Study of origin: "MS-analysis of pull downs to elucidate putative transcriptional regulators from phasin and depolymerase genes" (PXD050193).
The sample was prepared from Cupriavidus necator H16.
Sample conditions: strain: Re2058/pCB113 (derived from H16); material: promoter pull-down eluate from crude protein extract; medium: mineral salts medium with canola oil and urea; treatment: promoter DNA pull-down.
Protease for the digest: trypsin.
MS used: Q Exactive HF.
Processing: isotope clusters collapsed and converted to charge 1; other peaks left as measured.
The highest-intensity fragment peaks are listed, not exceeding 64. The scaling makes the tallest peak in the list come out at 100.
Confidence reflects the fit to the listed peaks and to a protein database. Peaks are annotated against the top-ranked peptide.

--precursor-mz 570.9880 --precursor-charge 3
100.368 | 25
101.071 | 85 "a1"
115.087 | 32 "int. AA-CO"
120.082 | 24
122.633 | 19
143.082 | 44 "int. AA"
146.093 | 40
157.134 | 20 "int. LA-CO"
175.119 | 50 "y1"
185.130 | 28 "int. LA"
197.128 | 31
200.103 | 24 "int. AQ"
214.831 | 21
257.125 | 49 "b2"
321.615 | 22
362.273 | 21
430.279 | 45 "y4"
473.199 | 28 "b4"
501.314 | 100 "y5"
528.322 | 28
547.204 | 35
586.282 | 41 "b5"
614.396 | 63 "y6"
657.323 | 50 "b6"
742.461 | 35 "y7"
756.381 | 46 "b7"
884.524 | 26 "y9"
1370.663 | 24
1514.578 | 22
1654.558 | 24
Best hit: [+57.0215]-AQSELAVAAAQLAAIAR (70%)
Neutral mass: 1709.942 Da